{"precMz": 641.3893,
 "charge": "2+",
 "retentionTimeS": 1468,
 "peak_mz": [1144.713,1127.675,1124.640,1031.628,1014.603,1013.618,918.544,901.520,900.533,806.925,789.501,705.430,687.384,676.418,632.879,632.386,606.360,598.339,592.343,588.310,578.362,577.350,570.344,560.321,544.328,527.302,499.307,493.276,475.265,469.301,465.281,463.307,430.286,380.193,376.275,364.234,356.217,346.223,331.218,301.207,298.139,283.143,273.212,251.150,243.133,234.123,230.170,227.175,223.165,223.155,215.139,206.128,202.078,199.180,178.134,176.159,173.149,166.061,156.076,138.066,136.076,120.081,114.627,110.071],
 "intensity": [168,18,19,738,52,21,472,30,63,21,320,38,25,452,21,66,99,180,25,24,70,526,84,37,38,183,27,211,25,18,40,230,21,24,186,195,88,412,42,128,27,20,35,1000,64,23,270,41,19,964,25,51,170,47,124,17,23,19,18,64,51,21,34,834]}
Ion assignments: 376.275 -> y1+ +K[+229.1629]; 463.307 -> y2+ +S; 577.350 -> y3+ +N; 676.418 -> y4+ +V; 789.501 -> y5+ +L; 918.544 -> y6+ +E; 1031.628 -> y7+ +I; 1144.713 -> y8+ +L; 251.150 -> b2+ +HL; 364.234 -> b3+ +I; 493.276 -> b4+ +E; 606.360 -> b5+ +L; 705.430 -> b6+ +V; 560.321 -> y3-NH3+; 900.533 -> y6-H2O+; 901.520 -> y6-NH3+; 1013.618 -> y7-H2O+; 1014.603 -> y7-NH3+; 346.223 -> b3-H2O+; 475.265 -> b4-H2O+; 223.155 -> a2+; 465.281 -> a4+; 578.362 -> a5+; 632.386 -> precursor-H2O++; 632.879 -> precursor-NH3++; 199.180 -> int. LI-CO; 215.139 -> int. IE-CO; 227.175 -> int. LI; 243.133 -> int. IE; 356.217 -> int. LIE; 469.301 -> int. LIEL; 110.071 -> imm H; 230.170 -> tag ion
Best hit: HLIELVNSK[+229.1629]
Estimated probability: 99%
Next best: nothing close
Formula: C55[13C]4H101N14[15N]O16
Mass error: -1.2 ppm
Explained intensity: 83%
Cleavages seen: 8 of 8
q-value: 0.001
Precursor neutral mass: 1280.764 Da

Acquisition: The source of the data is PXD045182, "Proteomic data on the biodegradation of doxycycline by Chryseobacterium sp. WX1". The biological source of the sample is Chryseobacterium sp. P567. Sample conditions: strain: WX1; material: cells; time: 24 h; medium: doxycycline degradation medium. The peptides result from digestion with trypsin. The spectra come from Orbitrap Exploris 480, and fragmentation was by HCD.